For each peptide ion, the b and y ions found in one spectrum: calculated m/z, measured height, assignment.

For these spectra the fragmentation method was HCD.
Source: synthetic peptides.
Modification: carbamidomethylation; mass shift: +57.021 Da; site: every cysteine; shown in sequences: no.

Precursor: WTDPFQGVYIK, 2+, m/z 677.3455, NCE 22
147.113	12	y1
260.197	6	y2
288.134	46	b2
403.161	34	b3
423.260	24	y3
476.269	19	y8^2
500.214	1	b4
522.329	3	y4
533.782	35	y9^2
579.350	22	y5
584.306	2	y10^2
647.282	5	b5
707.409	9	y6
775.341	6	b6
854.477	5	y7
931.431	8	b8
951.530	93	y8
1066.557	100	y9
1094.494	4	b9
1167.604	27	y10
1207.578	7	b10

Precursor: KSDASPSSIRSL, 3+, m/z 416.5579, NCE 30
132.102	19	y1
216.134	2	b2
219.134	6	y2
244.663	2	y4^2
245.119	2	b5^2
288.179	4	y5^2
293.645	2	b6^2
331.161	6	b3
337.161	2	b7^2
375.235	29	y3
380.222	44	y7^2
402.198	30	b4
488.319	34	y4
489.230	89	b5
515.270	2	b10^2
558.786	2	b11^2
575.351	100	y5
662.383	83	y6
759.436	19	y7

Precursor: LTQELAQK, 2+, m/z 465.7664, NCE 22
147.113	10	y1
215.139	54	b2
275.171	5	y2
343.198	2	b3
346.208	12	y3
358.701	29	y6^2
409.224	28	y7^2
459.293	12	y4
472.240	6	b4
585.324	3	b5
588.335	28	y5
656.361	3	b6
716.394	100	y6
784.420	3	b7
817.441	38	y7

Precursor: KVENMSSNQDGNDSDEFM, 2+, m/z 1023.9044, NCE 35
150.058	48	y1
228.171	11	b2
297.127	100	y2
357.213	26	b3
471.256	13	b4
567.248	4	b10^2
602.297	38	b5
689.329	22	b6
710.294	6	b13^2
753.810	3	b14^2
776.361	16	b7
890.404	23	b8
1018.462	22	b9
1133.489	23	b10
1190.511	6	b11
1304.554	7	b12
1419.580	6	b13

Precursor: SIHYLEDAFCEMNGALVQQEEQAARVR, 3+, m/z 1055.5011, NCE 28
175.119	8	y1
338.182	100	b3
350.714	4	y6^2
415.236	5	y7^2
501.246	51	b4
543.786	5	y9^2
607.815	6	y10^2
614.330	27	b5
657.350	4	y11^2
743.372	15	b6
777.921	7	y14^2
834.942	3	y15^2
858.399	14	b7
900.463	10	y16^2
929.436	9	b8
964.984	5	y17^2
1044.999	26	y18^2
1076.505	5	b9
1118.534	31	y19^2
1154.052	40	y20^2
1211.566	44	y21^2
1276.087	55	y22^2
1332.629	82	y23^2
1414.161	75	y24^2
1482.690	7	y25^2

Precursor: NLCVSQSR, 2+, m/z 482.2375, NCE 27
175.119	10	y1
228.134	21	b2
262.151	3	y2
368.674	10	y6^2
388.165	16	b3
390.210	6	y3
425.216	8	y7^2
477.242	43	y4
576.310	41	y5
736.341	100	y6
849.425	2	y7

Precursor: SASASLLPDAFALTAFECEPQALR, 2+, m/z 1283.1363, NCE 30
175.119	23	y1
246.108	14	b3
288.203	7	y2
317.146	12	b4
359.240	5	y3
404.178	16	b5
517.262	62	b6
584.352	100	y5
630.346	38	b7
713.394	17	y6
873.425	41	y7
913.463	6	b10
968.467	19	y17^2
1002.467	49	y8
1025.009	5	y18^2
1060.531	4	b11
1149.536	59	y9
1220.573	58	y10
1321.620	88	y11
1434.705	45	y12
1505.742	43	y13
1652.810	24	y14
1723.847	15	y15
1935.927	82	y17

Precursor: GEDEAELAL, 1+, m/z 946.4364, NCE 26
187.071	8	b2
203.139	7	y2
302.098	22	b3
431.141	20	b4
445.266	11	y4
502.178	36	b5
631.221	70	b6
744.305	100	b7
815.342	89	b8

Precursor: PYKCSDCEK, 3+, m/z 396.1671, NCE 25
147.113	77	y1
376.158	16	b6^2
389.218	31	b3
436.186	19	y3
463.689	38	y7^2
520.694	13	b8^2
545.221	100	y8^2
551.213	16	y4
638.245	25	y5
798.276	68	y6

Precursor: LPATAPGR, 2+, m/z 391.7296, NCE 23
175.119	2	y1
211.144	9	b2
282.181	4	b3
286.661	1	y6^2
329.193	5	y3
335.188	100	y7^2
383.229	3	b4
400.230	5	y4
501.278	12	y5
551.319	1	b6
572.315	24	y6
669.368	8	y7

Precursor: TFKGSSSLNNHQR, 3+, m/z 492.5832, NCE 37
175.119	54	y1
220.622	18	y3^2
249.123	17	b2
303.178	65	y2
334.665	10	y5^2
391.207	10	y6^2
434.723	15	y7^2
440.236	61	y3
478.239	23	y8^2
521.755	20	y9^2
550.266	57	y10^2
554.279	66	y4
614.313	37	y11^2
668.322	100	y5
695.336	16	b7
781.406	30	y6
868.438	29	y7
955.470	19	y8
1042.502	11	y9
1099.524	39	y10

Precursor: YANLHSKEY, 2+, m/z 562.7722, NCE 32
182.081	52	y1
235.108	79	b2
311.124	7	y2
332.158	12	y5^2
349.151	80	b3
388.701	8	y6^2
407.714	5	b7^2
439.219	32	y3
445.722	31	y7^2
462.235	12	b4
472.235	35	b8^2
481.241	53	y8^2
526.251	53	y4
599.294	22	b5
663.310	100	y5
686.326	15	b6
776.394	26	y6
814.421	17	b7
890.437	45	y7
943.463	20	b8
961.474	43	y8

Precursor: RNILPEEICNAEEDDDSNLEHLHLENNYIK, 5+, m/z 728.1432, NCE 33
147.113	26	y1
249.163	7	b4^2
260.197	12	y2
384.235	28	b3
426.732	5	b7^2
483.274	5	b8^2
497.319	100	b4
515.769	4	y8^2
546.286	4	y13^3
572.311	8	y9^2
575.297	7	y14^3
640.841	16	y10^2
651.346	19	y5
651.982	5	y16^3
655.830	5	b11^2
705.362	20	y11^2
720.351	6	b12^2
761.904	20	y12^2
780.389	26	y6
818.926	7	y13^2
862.442	24	y14^2
891.389	9	y22^3
893.473	25	y7
919.955	21	y15^2
965.541	28	b8
977.469	19	y16^2
1030.532	25	y8
1034.982	26	y17^2
1099.503	25	y18^2
1143.616	10	y9
1164.025	10	y19^2
1280.675	7	y10

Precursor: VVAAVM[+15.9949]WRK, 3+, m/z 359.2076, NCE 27
147.113	3	y1
199.144	14	b2
270.181	1	b3
303.214	3	y2
318.668	7	y4^2
341.218	1	b4
368.202	29	y5^2
403.721	35	y6^2
439.239	100	y7^2
488.773	29	y8^2
489.293	28	y3
636.329	29	y4
735.397	19	y5
806.434	13	y6
877.471	5	y7